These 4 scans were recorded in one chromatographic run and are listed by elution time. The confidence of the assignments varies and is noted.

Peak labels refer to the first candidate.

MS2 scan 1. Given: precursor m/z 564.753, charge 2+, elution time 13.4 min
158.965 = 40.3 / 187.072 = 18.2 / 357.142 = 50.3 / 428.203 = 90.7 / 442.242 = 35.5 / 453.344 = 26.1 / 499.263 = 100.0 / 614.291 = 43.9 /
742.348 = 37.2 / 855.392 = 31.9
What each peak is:
y4 442.242
y5 +G 499.263
y6 +D 614.291
y8 +GA 742.348
y9 +P(ox) 855.392
y9 2+ 428.203
b2 +EG 187.072
internal P(ox)GAD 357.142
Peptide call: EGSP(ox)GADGPP(ox)GR - 0.70

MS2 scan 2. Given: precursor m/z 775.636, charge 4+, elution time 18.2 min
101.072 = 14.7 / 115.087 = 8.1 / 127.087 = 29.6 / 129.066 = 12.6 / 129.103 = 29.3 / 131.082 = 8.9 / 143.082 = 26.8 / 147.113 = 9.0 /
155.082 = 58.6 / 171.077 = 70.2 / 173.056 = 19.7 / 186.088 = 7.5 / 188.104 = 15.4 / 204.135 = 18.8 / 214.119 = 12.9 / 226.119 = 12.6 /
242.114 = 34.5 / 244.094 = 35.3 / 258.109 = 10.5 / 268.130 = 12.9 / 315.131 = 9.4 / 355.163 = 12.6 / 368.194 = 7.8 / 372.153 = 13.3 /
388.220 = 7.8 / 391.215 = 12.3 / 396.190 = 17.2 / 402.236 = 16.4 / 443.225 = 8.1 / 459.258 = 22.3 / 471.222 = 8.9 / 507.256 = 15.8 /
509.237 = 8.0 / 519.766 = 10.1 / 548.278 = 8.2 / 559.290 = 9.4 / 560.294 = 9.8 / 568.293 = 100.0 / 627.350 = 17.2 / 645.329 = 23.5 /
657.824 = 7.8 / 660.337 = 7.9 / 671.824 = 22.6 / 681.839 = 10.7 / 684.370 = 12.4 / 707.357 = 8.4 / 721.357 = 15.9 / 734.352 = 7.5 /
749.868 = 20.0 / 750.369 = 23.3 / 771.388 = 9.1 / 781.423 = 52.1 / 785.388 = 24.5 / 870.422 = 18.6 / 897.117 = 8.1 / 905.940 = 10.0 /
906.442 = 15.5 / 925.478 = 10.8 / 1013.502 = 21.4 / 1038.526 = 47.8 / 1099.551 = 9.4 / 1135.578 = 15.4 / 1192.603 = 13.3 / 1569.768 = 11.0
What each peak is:
y1 +K 147.113
y2 +G 204.135
y4 +PT 402.236
y5 +G 459.258
y7 +PA 627.350
y8 +G 684.370
y9 +P 781.423
y9 2+ 391.215
y11 +GS 925.478
y12 +P(ox) 1038.526
y12 2+ 519.766
y13 +P 1135.578
y13 2+ 568.293
y14 +G 1192.603
y15 2+ +P 645.329
b2 +DG 173.056
b3 +A 244.094
b4 +A 315.131
b5 +G 372.153
b6 +V 471.222
b15 2+ 671.824
b16 2+ +V 721.357
b17 2+ +G 749.868
b18 +A 1569.768
b18 2+ 785.388
b20 2+ +P(ox)G 870.422
b21 2+ +A 905.940
y1-H2O 129.103
y13-H2O 2+ 559.290
a6 443.225
internal GA-CO 101.072
internal AA-CO 115.087
internal PG-CO 127.087
internal GA 129.066
internal AA 143.082
internal PG 155.082
internal P(ox)G 171.077
internal GAP 226.119
internal GAP(ox) 242.114
internal P(ox)GS 258.109
internal GPP(ox) 268.130
internal PP(ox)GS 355.163
internal P(ox)GAPG 396.190
internal PGPP(ox)GS 509.237
b17 2+ 13C 750.369
b21 2+ 13C 906.442
Peptide call: DGAAGVKGDRGETGAVGAP(ox)GAPGPP(ox)GSPGPAGPTGK - 0.75

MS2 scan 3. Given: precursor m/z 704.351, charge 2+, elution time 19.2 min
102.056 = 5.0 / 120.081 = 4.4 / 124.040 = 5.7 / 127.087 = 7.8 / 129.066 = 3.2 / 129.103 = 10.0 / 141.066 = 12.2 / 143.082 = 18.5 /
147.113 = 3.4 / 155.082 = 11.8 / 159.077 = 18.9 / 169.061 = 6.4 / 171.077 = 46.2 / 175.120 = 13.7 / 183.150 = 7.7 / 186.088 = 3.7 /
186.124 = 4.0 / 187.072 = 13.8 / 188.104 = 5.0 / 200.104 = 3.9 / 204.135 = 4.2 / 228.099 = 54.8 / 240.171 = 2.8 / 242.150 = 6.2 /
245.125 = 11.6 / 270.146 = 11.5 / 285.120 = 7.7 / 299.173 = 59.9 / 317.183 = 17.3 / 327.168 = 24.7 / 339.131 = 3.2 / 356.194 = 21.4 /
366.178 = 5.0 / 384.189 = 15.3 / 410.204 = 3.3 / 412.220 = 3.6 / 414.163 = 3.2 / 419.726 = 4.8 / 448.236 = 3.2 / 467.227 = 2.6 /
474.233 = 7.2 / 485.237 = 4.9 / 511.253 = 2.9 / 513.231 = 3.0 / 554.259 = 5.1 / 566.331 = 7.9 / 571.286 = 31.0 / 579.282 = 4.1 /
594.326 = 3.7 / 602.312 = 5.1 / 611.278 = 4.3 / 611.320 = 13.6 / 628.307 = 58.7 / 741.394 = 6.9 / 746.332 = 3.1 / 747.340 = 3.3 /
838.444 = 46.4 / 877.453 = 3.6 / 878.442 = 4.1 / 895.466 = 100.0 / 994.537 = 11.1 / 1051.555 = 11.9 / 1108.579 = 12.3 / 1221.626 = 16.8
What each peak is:
y1 +R 175.120
y4 +P(ox)GE 474.233
y5 +P 571.286
y6 +G 628.307
y7 +I 741.394
y8 +P 838.444
y8 2+ 419.726
y9 +G 895.466
y9 2+ 448.236
y10 +V 994.537
y11 +G 1051.555
y12 +G 1108.579
y13 +P(ox) 1221.626
y13 2+ 611.320
b2 +GE 187.072
b5 +P(ox)GG 414.163
b6 +V 513.231
y5-NH3 554.259
y6-NH3 611.278
y9-H2O 877.453
y9-NH3 878.442
y13-H2O 2+ 602.312
b2-H2O 169.061
b4-H2O 339.131
a2 159.077
a6 485.237
internal GP-CO 127.087
internal P(ox)G-CO 143.082
internal GP 155.082
internal P(ox)G 171.077
internal P(ox)GG 228.099
internal P(ox)GGV 327.168
internal P(ox)GGVG 384.189
immonium E 102.056
Peptide call: GEP(ox)GGVGPIGPP(ox)GER - 0.75

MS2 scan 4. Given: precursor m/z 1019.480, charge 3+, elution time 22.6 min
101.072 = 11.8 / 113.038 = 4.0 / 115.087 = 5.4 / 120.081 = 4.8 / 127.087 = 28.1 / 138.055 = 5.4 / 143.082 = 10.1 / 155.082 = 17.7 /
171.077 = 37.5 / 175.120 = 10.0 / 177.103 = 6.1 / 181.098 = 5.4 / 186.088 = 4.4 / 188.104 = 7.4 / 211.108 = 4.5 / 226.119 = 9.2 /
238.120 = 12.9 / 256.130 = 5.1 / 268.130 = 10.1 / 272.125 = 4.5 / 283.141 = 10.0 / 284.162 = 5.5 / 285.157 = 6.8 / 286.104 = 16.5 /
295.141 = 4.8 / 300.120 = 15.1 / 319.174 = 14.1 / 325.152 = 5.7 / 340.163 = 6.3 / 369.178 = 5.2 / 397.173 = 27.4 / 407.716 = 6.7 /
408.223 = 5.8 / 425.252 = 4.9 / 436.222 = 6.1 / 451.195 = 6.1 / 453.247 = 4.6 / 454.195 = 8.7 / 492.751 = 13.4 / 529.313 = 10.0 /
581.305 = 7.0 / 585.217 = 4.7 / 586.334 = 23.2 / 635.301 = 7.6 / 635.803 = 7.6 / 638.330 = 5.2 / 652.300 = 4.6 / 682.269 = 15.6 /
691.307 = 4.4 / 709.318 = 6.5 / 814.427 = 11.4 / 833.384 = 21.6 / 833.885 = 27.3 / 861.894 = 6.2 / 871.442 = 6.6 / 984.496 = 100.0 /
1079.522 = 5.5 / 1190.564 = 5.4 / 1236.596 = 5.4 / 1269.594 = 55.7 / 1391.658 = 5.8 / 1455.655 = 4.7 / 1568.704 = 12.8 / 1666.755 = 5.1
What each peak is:
y1 +R 175.120
y3 +GS 319.174
y5 +PI 529.313
y6 +G 586.334
y8 +PM 814.427
y8 2+ 407.716
y9 +G 871.442
y10 +P(ox) 984.496
y10 2+ 492.751
y13 +P(ox)GD 1269.594
y13 2+ 635.301
y15 +GE 1455.655
y16 +P(ox) 1568.704
y17 2+ +P 833.384
y18 2+ +G 861.894
b2 +GP 155.082
b3 +Q 283.141
b4 +G 340.163
b5 +L 453.247
b6 +Q 581.305
b7 +G 638.330
b12 1079.522
y6-NH3 2+ 285.157
y14-NH3 2+ 691.307
a2 127.087
a5 425.252
internal P(ox)G-CO 143.082
internal P(ox)G 171.077
internal QG 186.088
internal PP(ox) 211.108
internal PQ 226.119
internal GPT-H2O 238.120
internal GPT 256.130
internal GPP(ox) 268.130
internal P(ox)GD 286.104
internal P(ox)GE 300.120
internal GPP(ox)G 325.152
internal TGPP(ox) 369.178
internal PP(ox)GE 397.173
internal P(ox)GEP(ox)GD 585.217
immonium Q 101.072
y13 2+ 13C 635.803
y17 2+ 13C 833.885
Peptide call: GPQGLQGQQGGAGPTGPP(ox)GEP(ox)GDP(ox)GPMGPIGSR - 0.75

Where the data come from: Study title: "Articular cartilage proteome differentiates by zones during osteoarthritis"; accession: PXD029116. Biological source: Homo sapiens. The proteins were cleaved with trypsin. MS/MS acquired on Q Exactive.